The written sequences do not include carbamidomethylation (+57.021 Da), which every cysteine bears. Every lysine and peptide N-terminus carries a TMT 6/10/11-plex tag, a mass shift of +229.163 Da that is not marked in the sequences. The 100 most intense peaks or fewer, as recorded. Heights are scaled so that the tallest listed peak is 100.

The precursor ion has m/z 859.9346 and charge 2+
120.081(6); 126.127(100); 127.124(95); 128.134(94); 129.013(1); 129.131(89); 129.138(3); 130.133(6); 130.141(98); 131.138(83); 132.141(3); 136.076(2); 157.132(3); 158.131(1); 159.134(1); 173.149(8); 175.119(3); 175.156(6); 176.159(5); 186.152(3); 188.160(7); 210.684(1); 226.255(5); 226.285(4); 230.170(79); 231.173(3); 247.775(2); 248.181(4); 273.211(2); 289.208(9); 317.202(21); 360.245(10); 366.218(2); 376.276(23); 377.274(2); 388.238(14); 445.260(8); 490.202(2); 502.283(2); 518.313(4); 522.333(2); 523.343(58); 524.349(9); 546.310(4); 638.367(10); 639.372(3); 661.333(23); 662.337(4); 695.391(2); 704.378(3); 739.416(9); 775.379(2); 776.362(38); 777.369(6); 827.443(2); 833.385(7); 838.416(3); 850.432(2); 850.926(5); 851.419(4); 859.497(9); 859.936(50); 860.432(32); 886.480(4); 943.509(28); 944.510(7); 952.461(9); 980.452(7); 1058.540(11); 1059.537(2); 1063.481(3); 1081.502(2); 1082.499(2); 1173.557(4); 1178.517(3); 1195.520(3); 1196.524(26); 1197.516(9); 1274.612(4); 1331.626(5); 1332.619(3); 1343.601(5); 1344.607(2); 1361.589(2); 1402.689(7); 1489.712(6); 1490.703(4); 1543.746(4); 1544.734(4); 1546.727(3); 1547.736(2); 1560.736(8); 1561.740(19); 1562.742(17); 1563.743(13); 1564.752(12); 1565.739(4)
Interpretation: SAGTDDGFTDFK
Certainty: 99%
Backbone bonds with an ion: 11 of 11
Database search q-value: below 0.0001
Neutral mass: 1717.855 Da
Stretches of unproven order: none
Fragment matches: [(120.081, "imm. F"), (126.127, "reporter ion"), (127.124, "reporter ion"), (128.134, "reporter ion"), (129.131, "reporter ion"), (129.138, "reporter ion"), (130.133, "reporter ion"), (130.141, "reporter ion"), (131.138, "reporter ion"), (132.141, "reporter ion M+1"), (230.170, "intact tag"), (231.173, "intact tag M+1"), (289.208, "a_1"), (317.202, "b_1"), (360.245, "a_2"), (376.276, "y_1"), (388.238, "b_2"), (445.260, "b_3"), (518.313, "a_4"), (523.343, "y_2"), (524.349, "y_2 M+1"), (546.310, "b_4"), (638.367, "y_3"), (639.372, "y_3 M+1"), (661.333, "b_5"), (662.337, "b_5 M+1"), (739.416, "y_4"), (776.362, "b_6"), (777.369, "b_6 M+1"), (833.385, "b_7"), (850.926, "prec-H2O++"), (859.936, "prec++"), (860.432, "prec++ M+1"), (886.480, "y_5"), (943.509, "y_6"), (944.510, "y_6 M+1"), (952.461, "a_8"), (980.452, "b_8"), (1058.540, "y_7"), (1059.537, "y_7 M+1"), (1063.481, "b_9-H2O"), (1081.502, "b_9"), (1082.499, "b_9 M+1"), (1173.557, "y_8"), (1178.517, "b_10-H2O"), (1196.524, "b_10"), (1274.612, "y_9"), (1331.626, "y_10"), (1332.619, "y_10 M+1"), (1343.601, "b_11"), (1344.607, "b_11 M+1"), (1402.689, "y_11")]

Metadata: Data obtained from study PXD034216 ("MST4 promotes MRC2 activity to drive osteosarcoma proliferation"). This one is from Homo sapiens. Recorded for this sample: strain: SaOS-2; material: osteosarcoma cells; tmt mix: MST4 overexpression and empty vector control, three replicates each. Protein cleavage by trypsin. Instrument and fragmentation method: Orbitrap Fusion, HCD.